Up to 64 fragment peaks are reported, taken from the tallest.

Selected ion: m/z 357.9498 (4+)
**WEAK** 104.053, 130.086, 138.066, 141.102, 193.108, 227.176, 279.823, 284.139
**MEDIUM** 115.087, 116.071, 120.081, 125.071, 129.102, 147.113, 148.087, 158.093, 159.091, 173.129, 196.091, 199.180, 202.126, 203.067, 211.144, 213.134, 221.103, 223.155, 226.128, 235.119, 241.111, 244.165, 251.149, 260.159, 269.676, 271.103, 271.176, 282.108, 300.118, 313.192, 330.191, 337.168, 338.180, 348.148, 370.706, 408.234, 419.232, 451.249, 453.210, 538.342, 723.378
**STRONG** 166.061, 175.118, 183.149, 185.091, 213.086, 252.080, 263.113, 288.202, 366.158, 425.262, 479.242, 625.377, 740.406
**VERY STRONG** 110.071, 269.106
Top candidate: MHPLLPDSLHLR
Assignment confidence: 99%
Modifications: none; Elemental formula: C64H105N19O16S; Calculated mass: 1427.7707 Da; Error: -0.5 ppm; Matched intensity: 74%; Stretches of unproven order: M1-H2
Marked peaks: 104.053 = M immonium, 110.071 = H immonium, 158.093 = y1-NH3, 175.118 = y1, 183.149 = int. PL-CO, 185.091 = int. PD-CO, 199.180 = int. LL-CO, 203.067 = int. DS, 211.144 = int. PL, 213.086 = int. PD, 213.134 = y3²⁺, 223.155 = int. LH-CO, 227.176 = int. LL, 235.119 = int. HP, 241.111 = a2, 251.149 = int. LH, 269.106 = b2, 269.676 = y4²⁺, 271.176 = y2-NH3, 279.823 = y7³⁺, 282.108 = int. PDS-H2O, 288.202 = y2, 300.118 = int. PDS, 313.192 = y5²⁺, 338.180 = int. SLH, 348.148 = b3-H2O, 366.158 = b3, 370.706 = y6²⁺, 408.234 = y3-NH3, 419.232 = y7²⁺, 425.262 = y3, 451.249 = a4, 453.210 = int. DSLH, 479.242 = b4, 538.342 = y4, 625.377 = y5, 723.378 = y6-NH3, 740.406 = y6

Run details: For digestion, trypsin was used. Dissociation method: HCD.